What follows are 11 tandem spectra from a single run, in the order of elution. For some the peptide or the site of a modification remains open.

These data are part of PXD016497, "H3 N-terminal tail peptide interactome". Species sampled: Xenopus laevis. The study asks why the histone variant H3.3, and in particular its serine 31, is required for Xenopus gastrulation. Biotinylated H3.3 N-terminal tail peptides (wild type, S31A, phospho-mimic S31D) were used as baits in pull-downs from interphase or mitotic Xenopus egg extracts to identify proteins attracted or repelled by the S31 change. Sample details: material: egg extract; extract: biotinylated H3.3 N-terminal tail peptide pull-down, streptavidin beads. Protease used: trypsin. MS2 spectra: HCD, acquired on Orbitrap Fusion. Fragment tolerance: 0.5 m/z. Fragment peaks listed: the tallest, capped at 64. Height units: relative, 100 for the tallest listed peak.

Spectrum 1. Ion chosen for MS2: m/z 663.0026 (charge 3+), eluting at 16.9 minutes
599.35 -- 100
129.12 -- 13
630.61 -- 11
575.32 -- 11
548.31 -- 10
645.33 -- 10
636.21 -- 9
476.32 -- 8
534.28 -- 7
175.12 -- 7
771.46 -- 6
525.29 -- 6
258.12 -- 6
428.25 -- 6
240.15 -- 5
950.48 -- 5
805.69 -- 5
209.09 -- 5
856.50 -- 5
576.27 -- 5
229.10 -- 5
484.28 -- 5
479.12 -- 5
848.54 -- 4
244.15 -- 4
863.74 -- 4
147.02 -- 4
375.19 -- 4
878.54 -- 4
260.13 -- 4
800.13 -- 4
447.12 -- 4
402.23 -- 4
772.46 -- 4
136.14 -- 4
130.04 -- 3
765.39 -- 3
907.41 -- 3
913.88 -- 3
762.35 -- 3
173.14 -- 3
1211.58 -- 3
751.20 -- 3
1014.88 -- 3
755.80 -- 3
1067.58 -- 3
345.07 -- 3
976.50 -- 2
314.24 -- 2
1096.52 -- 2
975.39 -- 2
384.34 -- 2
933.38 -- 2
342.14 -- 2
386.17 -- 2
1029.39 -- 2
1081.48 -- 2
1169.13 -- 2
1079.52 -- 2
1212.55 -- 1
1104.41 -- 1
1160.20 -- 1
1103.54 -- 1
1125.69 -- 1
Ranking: {"KESGEVKAEEDVSVGPAQK": "probable"}
Ions assigned:
* 147.02 = y1 +K
* 599.35 = y6
* 1029.39 = y10
* 345.07 = b3 +KES
* 402.23 = b4 +G
* 129.12 = y1-H2O
* 240.15 = b2-H2O
* 548.31 = b16(3+) or y16(3+)

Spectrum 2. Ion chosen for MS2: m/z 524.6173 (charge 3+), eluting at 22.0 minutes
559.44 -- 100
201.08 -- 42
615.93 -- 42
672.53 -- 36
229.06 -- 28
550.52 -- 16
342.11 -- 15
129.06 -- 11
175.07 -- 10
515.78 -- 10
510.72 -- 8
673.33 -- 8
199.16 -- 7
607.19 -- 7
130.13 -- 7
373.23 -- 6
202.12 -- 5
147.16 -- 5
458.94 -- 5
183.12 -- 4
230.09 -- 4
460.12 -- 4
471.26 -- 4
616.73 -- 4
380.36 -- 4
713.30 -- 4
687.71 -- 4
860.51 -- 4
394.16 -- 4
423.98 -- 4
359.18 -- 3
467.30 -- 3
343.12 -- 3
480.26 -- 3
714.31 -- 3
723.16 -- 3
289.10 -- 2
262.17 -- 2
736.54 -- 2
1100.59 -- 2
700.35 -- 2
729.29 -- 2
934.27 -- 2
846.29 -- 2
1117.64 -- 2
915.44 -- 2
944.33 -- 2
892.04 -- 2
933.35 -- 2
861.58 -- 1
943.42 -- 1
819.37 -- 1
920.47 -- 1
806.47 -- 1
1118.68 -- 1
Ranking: {"DLLLPSSEEEKRR": "secure"}
Ions assigned:
* 175.07 = y1 +R
* 359.18 = y5(2+)
* 423.98 = y6(2+) +E
* 467.30 = y7(2+) +S
* 510.72 = y8(2+) +S
* 559.44 = y9(2+) +P
* 373.23 = y9(3+)
* 615.93 = y10(2+) +L
* 672.53 = y11(2+) +L
* 229.06 = b2 +DL
* 342.11 = b3 +L
* 201.08 = a2
* 550.52 = y9-H2O(2+) or y9-NH3(2+)

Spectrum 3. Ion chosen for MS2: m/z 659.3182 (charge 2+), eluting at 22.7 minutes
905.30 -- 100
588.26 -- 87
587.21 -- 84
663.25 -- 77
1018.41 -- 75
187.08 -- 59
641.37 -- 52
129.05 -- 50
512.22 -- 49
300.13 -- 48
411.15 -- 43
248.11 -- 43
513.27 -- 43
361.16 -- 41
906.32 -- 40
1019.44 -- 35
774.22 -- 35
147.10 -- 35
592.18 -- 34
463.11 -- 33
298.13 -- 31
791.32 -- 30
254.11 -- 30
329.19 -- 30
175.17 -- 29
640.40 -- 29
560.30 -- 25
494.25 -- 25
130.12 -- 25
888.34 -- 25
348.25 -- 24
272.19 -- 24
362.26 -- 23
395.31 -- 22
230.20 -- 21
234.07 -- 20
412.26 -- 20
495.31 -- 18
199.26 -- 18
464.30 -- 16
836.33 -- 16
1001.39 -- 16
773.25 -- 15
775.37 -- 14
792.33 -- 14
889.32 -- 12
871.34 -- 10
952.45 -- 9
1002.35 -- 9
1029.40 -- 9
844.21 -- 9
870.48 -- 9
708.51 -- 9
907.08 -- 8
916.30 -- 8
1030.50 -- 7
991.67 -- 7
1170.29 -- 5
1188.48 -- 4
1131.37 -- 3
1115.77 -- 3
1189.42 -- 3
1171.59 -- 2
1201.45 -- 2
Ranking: {"EGILNQAEDNSK": "secure"}
Ions assigned:
* 147.10 = y1 +K
* 234.07 = y2 +S
* 348.25 = y3 +N
* 463.11 = y4 +D
* 592.18 = y5 +E
* 663.25 = y6 +A
* 791.32 = y7 +Q
* 905.30 = y8 +N
* 1018.41 = y9 +L
* 1131.37 = y10 +I
* 1188.48 = y11 +G
* 187.08 = b2 +EG
* 300.13 = b3 +I
* 129.05 = y1-H2O
* 773.25 = y7-H2O
* 888.34 = y8-NH3
* 1001.39 = y9-NH3
* 395.31 = b4-H2O
* 952.45 = b9-H2O
* 272.19 = a3
* 792.33 = y7 13C
* 889.32 = y8-NH3 13C
* 906.32 = y8 13C
* 1002.35 = y9-NH3 13C
* 1019.44 = y9 13C
* 1189.42 = y11 13C

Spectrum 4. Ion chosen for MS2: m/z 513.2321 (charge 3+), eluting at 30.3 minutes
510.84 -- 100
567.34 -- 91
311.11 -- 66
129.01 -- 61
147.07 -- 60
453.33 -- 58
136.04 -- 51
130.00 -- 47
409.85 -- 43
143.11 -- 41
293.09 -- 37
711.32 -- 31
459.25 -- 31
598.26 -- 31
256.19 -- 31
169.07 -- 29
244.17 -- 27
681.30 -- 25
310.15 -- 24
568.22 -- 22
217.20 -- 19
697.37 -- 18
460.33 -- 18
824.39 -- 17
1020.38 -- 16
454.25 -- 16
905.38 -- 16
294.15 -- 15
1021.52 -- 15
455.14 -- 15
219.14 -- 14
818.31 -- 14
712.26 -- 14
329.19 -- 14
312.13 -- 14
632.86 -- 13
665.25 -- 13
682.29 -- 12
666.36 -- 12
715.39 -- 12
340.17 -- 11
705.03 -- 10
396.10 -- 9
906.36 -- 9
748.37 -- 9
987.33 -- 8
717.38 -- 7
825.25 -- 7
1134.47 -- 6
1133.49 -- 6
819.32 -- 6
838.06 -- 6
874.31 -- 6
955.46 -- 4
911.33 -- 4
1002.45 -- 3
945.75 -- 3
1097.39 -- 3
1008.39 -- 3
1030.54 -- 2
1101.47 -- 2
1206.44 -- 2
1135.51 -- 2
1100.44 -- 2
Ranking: {"EGSMLDSHEELYK": "secure"}
Ions assigned:
* 147.07 = y1 +K
* 310.15 = y2 +Y
* 681.30 = y5 +EEL
* 818.31 = y6 +H
* 409.85 = y6(2+)
* 905.38 = y7 +S
* 453.33 = y7(2+)
* 1020.38 = y8 +D
* 510.84 = y8(2+)
* 1133.49 = y9 +L
* 567.34 = y9(2+)
* 632.86 = y10(2+) +M
* 705.03 = y12(2+) +GS
* 129.01 = y1-H2O
* 1002.45 = y8-H2O
* 169.07 = b2-H2O
* 1097.39 = b10-H2O
* 136.04 = immonium Y
* 682.29 = y5 13C
* 819.32 = y6 13C
* 906.36 = y7 13C

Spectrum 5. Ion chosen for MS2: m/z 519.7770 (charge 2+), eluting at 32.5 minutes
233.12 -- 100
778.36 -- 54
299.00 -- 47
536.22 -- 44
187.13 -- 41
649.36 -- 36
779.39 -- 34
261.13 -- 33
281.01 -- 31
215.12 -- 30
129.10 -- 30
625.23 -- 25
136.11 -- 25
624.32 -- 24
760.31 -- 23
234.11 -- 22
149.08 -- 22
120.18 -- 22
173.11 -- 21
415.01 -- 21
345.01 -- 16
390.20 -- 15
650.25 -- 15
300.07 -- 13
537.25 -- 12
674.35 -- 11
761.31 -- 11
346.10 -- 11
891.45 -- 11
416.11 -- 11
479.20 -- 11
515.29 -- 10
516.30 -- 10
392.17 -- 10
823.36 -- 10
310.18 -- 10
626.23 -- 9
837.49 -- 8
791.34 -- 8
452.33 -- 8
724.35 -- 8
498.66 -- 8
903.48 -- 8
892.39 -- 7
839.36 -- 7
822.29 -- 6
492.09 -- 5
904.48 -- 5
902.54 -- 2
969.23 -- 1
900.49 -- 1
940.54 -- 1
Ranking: {"FLEIGSGTSK": "secure"}
Ions assigned:
* 234.11 = y2 +SK
* 392.17 = y4 +GT
* 479.20 = y5 +S
* 536.22 = y6 +G
* 649.36 = y7 +I
* 778.36 = y8 +E
* 891.45 = y9 +L
* 261.13 = b2 +FL
* 390.20 = b3 +E
* 892.39 = b9
* 129.10 = y1-H2O
* 233.12 = a2
* 537.25 = y6 13C
* 650.25 = y7 13C
* 779.39 = y8 13C

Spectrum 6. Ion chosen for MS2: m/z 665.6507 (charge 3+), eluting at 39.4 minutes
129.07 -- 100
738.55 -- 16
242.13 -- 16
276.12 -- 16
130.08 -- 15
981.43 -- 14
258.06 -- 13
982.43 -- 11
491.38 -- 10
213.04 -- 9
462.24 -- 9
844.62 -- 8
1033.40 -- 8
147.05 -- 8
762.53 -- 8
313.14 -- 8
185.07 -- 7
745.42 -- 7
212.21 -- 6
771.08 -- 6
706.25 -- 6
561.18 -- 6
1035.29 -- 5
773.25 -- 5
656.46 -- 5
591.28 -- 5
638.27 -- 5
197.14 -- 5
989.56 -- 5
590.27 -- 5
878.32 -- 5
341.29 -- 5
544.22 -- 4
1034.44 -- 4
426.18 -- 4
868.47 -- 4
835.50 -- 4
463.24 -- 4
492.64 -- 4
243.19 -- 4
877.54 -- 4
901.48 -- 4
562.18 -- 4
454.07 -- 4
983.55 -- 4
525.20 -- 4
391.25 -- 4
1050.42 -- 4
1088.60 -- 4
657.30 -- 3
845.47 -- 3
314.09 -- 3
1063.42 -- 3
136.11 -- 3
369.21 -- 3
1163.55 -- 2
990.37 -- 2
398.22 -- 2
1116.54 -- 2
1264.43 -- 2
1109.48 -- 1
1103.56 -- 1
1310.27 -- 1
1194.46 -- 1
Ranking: {"QEPVCRCLAGFAGQRCEK": "favoured", "AHQLVHEGYKFM[+15.9949]FDEK": "outside chance"}
Another sequence also explains some of the peaks.
Ions assigned (first sequence):
* 147.05 = y1 +K
* 276.12 = y2 +E
* 590.27 = y11(2+)
* 258.06 = b2 +QE
* 454.07 = b4 +PV
* 638.27 = b12(2+)
* 129.07 = y1-H2O
* 773.25 = y7-H2O
* 762.53 = y14-H2O(2+)

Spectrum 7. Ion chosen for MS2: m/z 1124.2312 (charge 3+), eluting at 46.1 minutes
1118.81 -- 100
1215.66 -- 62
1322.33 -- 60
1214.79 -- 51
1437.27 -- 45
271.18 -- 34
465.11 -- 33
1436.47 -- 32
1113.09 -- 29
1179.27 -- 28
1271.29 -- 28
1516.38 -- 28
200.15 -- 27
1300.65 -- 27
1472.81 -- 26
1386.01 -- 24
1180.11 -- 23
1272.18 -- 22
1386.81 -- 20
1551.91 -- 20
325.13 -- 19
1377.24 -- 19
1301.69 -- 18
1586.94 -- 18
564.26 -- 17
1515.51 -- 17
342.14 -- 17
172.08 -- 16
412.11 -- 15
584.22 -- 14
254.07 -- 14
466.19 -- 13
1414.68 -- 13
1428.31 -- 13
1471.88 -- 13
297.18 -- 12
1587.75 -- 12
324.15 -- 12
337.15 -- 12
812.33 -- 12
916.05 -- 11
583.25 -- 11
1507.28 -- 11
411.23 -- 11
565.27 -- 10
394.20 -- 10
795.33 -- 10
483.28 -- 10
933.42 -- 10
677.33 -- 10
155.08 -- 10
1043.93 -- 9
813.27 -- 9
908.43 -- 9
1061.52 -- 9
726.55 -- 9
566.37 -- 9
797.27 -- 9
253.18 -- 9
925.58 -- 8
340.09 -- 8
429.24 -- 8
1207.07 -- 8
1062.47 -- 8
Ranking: {"QAAASATQTIAAAQNAASSNKNPAAQQQLVQSCK": "secure"}
Ions assigned:
* 337.15 = y3 +SCK
* 465.11 = y4 +Q
* 564.26 = y5 +V
* 677.33 = y6 +L
* 933.42 = y8 +QQ
* 1061.52 = y9 +Q
* 1300.65 = y12 +PAA
* 1414.68 = y13 +N
* 916.05 = y17(2+)
* 1043.93 = y20(2+) +NAA
* 1179.27 = y23(2+) +AAQ
* 1214.79 = y24(2+) +A
* 1271.29 = y25(2+) +I
* 1386.01 = y27(2+) +QT
* 1436.47 = y28(2+) +T
* 1471.88 = y29(2+) +A
* 1515.51 = y30(2+) +S
* 200.15 = b2 +QA
* 271.18 = b3 +A
* 342.14 = b4 +A
* 429.24 = b5 +S
* 253.18 = b3-H2O
* 254.07 = b3-NH3
* 324.15 = b4-H2O
* 325.13 = b4-NH3
* 411.23 = b5-H2O
* 412.11 = b5-NH3
* 483.28 = b6-NH3
* 583.25 = b7-H2O
* 584.22 = b7-NH3
* 812.33 = b9-H2O
* 925.58 = b10-H2O
* 172.08 = a2
* 466.19 = y4 13C
* 1062.47 = y9 13C
* 1301.69 = y12 13C

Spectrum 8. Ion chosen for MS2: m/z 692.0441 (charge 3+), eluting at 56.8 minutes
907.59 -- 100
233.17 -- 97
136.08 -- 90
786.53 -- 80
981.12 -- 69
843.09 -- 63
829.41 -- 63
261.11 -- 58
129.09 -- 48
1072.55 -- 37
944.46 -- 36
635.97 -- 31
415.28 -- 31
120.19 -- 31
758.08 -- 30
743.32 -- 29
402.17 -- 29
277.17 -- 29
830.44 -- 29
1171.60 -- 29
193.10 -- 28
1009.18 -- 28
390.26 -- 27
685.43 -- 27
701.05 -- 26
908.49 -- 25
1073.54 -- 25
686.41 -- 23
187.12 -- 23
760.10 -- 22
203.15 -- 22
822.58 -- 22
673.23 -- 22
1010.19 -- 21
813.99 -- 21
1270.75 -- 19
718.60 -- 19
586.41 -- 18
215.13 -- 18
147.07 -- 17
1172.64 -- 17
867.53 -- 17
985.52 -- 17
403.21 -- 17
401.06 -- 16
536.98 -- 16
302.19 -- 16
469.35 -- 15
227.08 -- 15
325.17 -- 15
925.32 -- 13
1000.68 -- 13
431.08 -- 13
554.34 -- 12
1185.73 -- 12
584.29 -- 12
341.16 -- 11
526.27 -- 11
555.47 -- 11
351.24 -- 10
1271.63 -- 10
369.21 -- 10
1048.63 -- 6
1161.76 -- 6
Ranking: {"LFEISDVVVKDPSKDVGAR": "secure"}
Ions assigned:
* 402.17 = y4
* 829.41 = y8
* 415.28 = y8(2+)
* 944.46 = y9 +D
* 1072.55 = y10 +K
* 536.98 = y10(2+)
* 1171.60 = y11 +V
* 586.41 = y11(2+)
* 1270.75 = y12 +V
* 635.97 = y12(2+)
* 685.43 = y13(2+) +V
* 743.32 = y14(2+) +D
* 786.53 = y15(2+) +S
* 843.09 = y16(2+) +I
* 907.59 = y17(2+) +E
* 981.12 = y18(2+) +F
* 261.11 = b2 +LF
* 390.26 = b3 +E
* 233.17 = a2
* 120.19 = immonium F
* 830.44 = y8 13C
* 1073.54 = y10 13C
* 1172.64 = y11 13C
* 1271.63 = y12 13C

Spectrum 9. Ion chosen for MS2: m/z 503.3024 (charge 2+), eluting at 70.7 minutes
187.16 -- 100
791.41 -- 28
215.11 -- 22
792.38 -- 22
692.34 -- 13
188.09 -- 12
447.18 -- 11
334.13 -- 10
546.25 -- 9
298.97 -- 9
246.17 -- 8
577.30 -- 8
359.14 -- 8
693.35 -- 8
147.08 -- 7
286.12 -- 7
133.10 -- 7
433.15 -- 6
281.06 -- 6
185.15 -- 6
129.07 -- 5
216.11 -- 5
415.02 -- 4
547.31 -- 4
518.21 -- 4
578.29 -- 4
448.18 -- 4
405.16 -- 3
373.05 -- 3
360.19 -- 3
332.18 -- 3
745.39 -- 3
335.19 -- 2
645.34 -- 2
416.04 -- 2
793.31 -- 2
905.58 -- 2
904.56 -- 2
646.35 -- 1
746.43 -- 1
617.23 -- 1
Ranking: {"TLVDAFLVK": "secure"}
Ions assigned:
* 147.08 = y1 +K
* 246.17 = y2 +V
* 359.14 = y3 +L
* 577.30 = y5 +AF
* 692.34 = y6 +D
* 791.41 = y7 +V
* 215.11 = b2 +TL
* 129.07 = y1-H2O
* 187.16 = a2
* 286.12 = a3
* 578.29 = y5 13C
* 693.35 = y6 13C

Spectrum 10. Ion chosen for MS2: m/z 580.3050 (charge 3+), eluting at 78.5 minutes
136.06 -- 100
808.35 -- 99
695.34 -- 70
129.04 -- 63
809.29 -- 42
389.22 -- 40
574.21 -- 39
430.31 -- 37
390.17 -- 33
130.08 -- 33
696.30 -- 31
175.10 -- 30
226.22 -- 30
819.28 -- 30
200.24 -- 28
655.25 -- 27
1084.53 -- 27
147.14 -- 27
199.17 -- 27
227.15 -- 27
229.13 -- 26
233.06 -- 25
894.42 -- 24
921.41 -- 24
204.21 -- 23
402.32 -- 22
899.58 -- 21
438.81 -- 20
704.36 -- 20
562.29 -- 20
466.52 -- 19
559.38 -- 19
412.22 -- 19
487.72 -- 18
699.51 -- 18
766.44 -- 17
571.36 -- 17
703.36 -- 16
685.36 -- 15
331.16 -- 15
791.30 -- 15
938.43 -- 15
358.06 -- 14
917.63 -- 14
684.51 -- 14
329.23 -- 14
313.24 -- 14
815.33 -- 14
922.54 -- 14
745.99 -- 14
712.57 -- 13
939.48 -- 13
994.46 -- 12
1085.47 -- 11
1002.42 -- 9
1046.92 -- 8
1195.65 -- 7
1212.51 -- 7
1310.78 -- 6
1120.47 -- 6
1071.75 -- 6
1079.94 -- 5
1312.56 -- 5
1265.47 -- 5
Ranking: {"TTQVPQYILDEYIR": "secure"}
Ions assigned:
* 175.10 = y1 +R
* 226.22 = y3(2+) +YI
* 695.34 = y5 +DE
* 808.35 = y6 +L
* 921.41 = y7 +I
* 1084.53 = y8 +Y
* 1212.51 = y9 +Q
* 819.28 = y13(2+)
* 331.16 = b3 +TTQ
* 430.31 = b4 +V
* 466.52 = b8(2+)
* 562.29 = y4-H2O
* 791.30 = y6-NH3
* 1195.65 = y9-NH3
* 412.22 = b4-H2O
* 571.36 = b10-H2O(2+)
* 655.25 = b6 or y10(2+)
* 574.21 = parent-H2O(3+)
* 136.06 = immonium Y
* 696.30 = y5 13C
* 809.29 = y6 13C
* 922.54 = y7 13C
* 1085.47 = y8 13C

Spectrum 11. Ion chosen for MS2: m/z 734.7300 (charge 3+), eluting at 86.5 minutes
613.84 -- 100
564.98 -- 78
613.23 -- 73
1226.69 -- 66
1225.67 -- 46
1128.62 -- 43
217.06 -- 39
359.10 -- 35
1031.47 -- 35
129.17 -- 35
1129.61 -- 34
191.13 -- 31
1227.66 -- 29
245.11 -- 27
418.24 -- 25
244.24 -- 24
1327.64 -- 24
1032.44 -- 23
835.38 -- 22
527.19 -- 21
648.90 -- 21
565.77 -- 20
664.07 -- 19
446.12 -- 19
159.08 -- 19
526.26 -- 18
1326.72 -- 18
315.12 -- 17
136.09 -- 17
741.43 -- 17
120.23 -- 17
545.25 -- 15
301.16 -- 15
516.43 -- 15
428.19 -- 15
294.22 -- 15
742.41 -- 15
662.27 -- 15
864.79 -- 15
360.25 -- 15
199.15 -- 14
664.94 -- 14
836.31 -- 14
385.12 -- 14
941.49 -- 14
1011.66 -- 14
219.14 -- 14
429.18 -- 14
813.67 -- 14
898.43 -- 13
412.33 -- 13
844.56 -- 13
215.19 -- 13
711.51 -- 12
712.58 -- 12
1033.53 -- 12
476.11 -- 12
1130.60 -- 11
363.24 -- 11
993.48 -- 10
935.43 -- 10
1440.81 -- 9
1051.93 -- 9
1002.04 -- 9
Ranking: {"FAPFNSVITPPPVHYLQFK": "secure"}
Ions assigned:
* 294.22 = y2 +FK
* 835.38 = y6
* 418.24 = y6(2+)
* 1031.47 = y8 +PV
* 516.43 = y8(2+)
* 1128.62 = y9 +P
* 564.98 = y9(2+)
* 1225.67 = y10 +P
* 613.23 = y10(2+)
* 1326.72 = y11 +T
* 664.07 = y11(2+)
* 813.67 = y14(2+) +SVI
* 662.27 = y17(3+) +PFN
* 219.14 = b2 +FA
* 129.17 = y1-H2O
* 711.51 = y12-H2O(2+)
* 191.13 = a2
* 136.09 = immonium Y
* 836.31 = y6 13C
* 1032.44 = y8 13C
* 1129.61 = y9 13C